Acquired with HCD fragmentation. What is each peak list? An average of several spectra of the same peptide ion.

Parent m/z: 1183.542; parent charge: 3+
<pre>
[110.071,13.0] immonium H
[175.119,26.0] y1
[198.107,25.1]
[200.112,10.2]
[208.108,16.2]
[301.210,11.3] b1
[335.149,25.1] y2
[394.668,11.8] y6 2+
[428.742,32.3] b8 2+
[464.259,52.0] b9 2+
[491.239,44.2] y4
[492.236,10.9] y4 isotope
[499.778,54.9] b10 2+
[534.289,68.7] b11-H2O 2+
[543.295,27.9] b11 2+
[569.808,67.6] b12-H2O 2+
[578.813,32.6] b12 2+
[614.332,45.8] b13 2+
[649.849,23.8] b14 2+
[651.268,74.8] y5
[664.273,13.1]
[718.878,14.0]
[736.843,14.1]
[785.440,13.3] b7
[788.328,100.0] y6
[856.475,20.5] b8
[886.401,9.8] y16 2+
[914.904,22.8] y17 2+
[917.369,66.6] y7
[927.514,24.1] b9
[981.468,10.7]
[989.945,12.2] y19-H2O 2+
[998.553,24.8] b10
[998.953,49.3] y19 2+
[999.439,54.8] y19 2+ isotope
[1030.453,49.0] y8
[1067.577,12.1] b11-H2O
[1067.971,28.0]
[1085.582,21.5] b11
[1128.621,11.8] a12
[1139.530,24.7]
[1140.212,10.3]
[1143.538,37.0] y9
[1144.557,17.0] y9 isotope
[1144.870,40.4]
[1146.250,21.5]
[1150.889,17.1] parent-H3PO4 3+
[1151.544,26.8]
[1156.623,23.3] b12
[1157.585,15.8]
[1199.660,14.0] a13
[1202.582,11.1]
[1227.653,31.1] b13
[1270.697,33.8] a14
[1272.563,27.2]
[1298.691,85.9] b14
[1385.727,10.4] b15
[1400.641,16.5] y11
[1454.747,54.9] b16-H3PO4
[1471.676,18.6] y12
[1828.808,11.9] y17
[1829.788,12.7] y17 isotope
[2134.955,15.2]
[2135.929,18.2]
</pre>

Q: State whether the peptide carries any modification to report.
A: Yep: an iTRAQ 4-plex tag on the N-terminus, phosphorylation on S16, carbamidomethylation on C31 and carbamidomethylation on C34.

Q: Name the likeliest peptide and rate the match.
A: [+144.1021]-RPAASSAAAASAAASS[+79.9663]PAGGGGEAQELLEHC[+57.0215]GVC[+57.0215]R
Estimated confidence: confident
Competing matches: none found

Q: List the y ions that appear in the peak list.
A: y1, y2, y4, y5, y6, y7, y8, y9, y11, y12, y16, y17 and y19.

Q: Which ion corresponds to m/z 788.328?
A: mz=788.328; ion=y6; description=the last 6 residues (HCGVCR), charge 1+

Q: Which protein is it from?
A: Transcription intermediary factor 1-beta (Trim28, Q62318), residues 36 to 70.

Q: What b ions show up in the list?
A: b1, b7, b8, b9, b10, b11, b12, b13, b14 and b15.